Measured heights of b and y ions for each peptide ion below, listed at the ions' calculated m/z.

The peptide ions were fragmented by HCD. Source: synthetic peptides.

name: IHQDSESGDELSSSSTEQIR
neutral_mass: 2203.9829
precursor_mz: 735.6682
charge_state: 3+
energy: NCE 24
Mz: [175.119, 251.150, 288.203, 367.196, 379.209, 410.712, 416.262, 454.228, 485.199, 494.236, 497.744, 545.304, 549.720, 554.286, 581.268, 606.262, 646.352, 649.778, 693.294, 710.310, 733.384, 736.810, 780.326, 797.342, 820.416, 854.364, 895.372, 907.448, 959.401, 969.391, 994.480, 1015.943, 1098.433, 1107.564, 1211.517, 1236.607, 1298.550, 1385.582, 1472.614]
ab: [18, 11, 11, 3, 4, 2, 11, 6, 18, 4, 9, 19, 76, 8, 3, 40, 34, 34, 4, 12, 50, 5, 3, 10, 66, 4, 3, 74, 3, 22, 100, 2, 85, 10, 27, 2, 7, 2, 2]
ann: ["y1", "b2", "y2", "y6++", "b3", "y7++", "y3", "y8++", "b9++", "b4", "y9++", "y4", "b10++", "y10++", "b5", "b11++", "y5", "b12++", "b13++", "b6", "y6", "b14++", "b15++", "b7", "y7", "b8", "b17++", "y8", "b18++", "b9", "y9", "b19++", "b10", "y10", "b11", "y11", "b12", "b13", "b14"]

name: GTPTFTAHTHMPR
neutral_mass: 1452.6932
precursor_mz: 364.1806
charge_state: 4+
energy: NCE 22
Mz: [159.076, 175.119, 202.110, 260.131, 270.639, 272.172, 321.163, 366.515, 389.693, 400.198, 403.212, 425.211, 432.549, 475.735, 540.271, 549.269, 599.793, 605.293, 641.319, 778.378, 849.415, 950.463]
ab: [37, 6, 4, 2, 8, 42, 13, 3, 16, 5, 16, 15, 100, 37, 36, 67, 72, 8, 20, 6, 3, 4]
ann: ["b2", "y1", "y3++", "y6+++", "y4++", "y2", "y5++", "y9+++", "y6++", "y10+++", "y3", "y7++", "y11+++", "y8++", "y4", "y9++", "y10++", "b6", "y5", "y6", "y7", "y8"]

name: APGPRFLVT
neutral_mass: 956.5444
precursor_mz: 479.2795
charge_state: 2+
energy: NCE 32
Mz: [120.066, 169.097, 219.134, 226.119, 313.674, 370.216, 419.750, 443.761, 479.272, 626.341, 635.388, 732.440, 739.425, 789.462, 838.493, 886.515]
ab: [59, 14, 16, 4, 4, 31, 4, 36, 6, 10, 3, 13, 100, 59, 49, 16]
ann: ["y1", "b2", "y2", "b3", "b6++", "b7++", "b8++", "y8++", "b5", "b6", "y5", "y6", "b7", "y7", "b8", "y8"]

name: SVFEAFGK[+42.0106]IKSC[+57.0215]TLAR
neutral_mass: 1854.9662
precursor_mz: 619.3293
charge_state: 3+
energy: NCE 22
Mz: [187.108, 334.176, 418.226, 463.219, 474.768, 534.256, 559.821, 588.332, 661.866, 697.385, 707.350, 761.906, 835.445]
ab: [15, 3, 2, 2, 1, 2, 1, 11, 20, 33, 3, 28, 100]
ann: ["b2", "b3", "y7++", "b4", "y8++", "b5", "y9++", "y10++", "y11++", "y12++", "y6", "y13++", "y7"]

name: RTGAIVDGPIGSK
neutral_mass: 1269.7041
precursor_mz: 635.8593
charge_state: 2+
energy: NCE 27
Mz: [147.113, 234.145, 291.166, 385.711, 434.238, 490.780, 499.299, 501.303, 558.325, 598.367, 673.352, 713.394, 770.416, 772.420, 980.552, 1037.574, 1114.610, 1124.606]
ab: [8, 15, 38, 3, 3, 2, 2, 3, 91, 12, 11, 100, 18, 6, 24, 16, 2, 12]
ann: ["y1", "y2", "y3", "b8++", "b9++", "b10++", "b5", "y5", "y6", "b6", "y7", "b7", "b8", "y8", "b10", "b11", "y12", "b12"]

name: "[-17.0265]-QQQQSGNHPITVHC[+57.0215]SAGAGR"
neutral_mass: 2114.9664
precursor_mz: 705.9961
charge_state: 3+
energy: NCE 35
Mz: [175.119, 240.098, 360.199, 368.156, 408.182, 431.236, 496.215, 508.241, 518.268, 583.247, 613.309, 678.299, 681.838, 767.371, 810.887, 815.358, 874.916, 891.370, 914.426, 1015.474, 1101.507, 1128.558, 1202.555, 1225.611, 1301.623]
ab: [16, 63, 18, 67, 50, 21, 14, 19, 58, 10, 70, 100, 22, 16, 41, 71, 11, 14, 25, 32, 6, 11, 6, 70, 9]
ann: ["y1", "b2", "y4", "b3", "y8++", "y5", "b4", "y10++", "y6", "b5", "y12++", "y7", "y13++", "y15++", "y16++", "y8", "y17++", "b8", "y9", "y10", "b10", "y11", "b11", "y12", "b12"]

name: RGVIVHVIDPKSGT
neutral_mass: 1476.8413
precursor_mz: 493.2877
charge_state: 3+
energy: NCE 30
Mz: [120.066, 177.087, 264.119, 331.708, 381.243, 392.214, 426.282, 437.785, 477.256, 489.267, 495.298, 525.351, 543.825, 604.294, 607.872, 651.388, 662.410, 717.378, 761.478, 816.446, 874.562, 989.589]
ab: [5, 2, 1, 100, 32, 4, 7, 5, 5, 64, 62, 52, 1, 7, 2, 1, 17, 10, 2, 6, 2, 5]
ann: ["y1", "y2", "y3", "b6++", "b7++", "y4", "b4", "b8++", "y9++", "y5", "b9++", "b5", "b10++", "y6", "b11++", "b12++", "b6", "y7", "b7", "y8", "b8", "b9"]

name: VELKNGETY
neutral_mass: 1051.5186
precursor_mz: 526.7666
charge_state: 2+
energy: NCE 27
Mz: [182.081, 229.118, 283.129, 342.202, 385.706, 412.171, 412.711, 436.230, 470.297, 477.232, 583.236, 584.340, 641.362, 711.331, 770.404, 824.415, 871.452, 953.457]
ab: [54, 68, 33, 6, 3, 1, 2, 11, 2, 2, 3, 3, 1, 24, 27, 100, 30, 27]
ann: ["y1", "b2", "y2", "b3", "b7++", "y3", "y7++", "b8++", "b4", "y8++", "y5", "b5", "b6", "y6", "b7", "y7", "b8", "y8"]

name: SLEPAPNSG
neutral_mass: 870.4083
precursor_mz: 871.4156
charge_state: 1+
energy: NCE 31
Mz: [201.123, 277.114, 330.166, 374.167, 445.204, 542.257, 671.299]
ab: [8, 3, 5, 100, 6, 38, 4]
ann: ["b2", "y3", "b3", "y4", "y5", "y6", "y7"]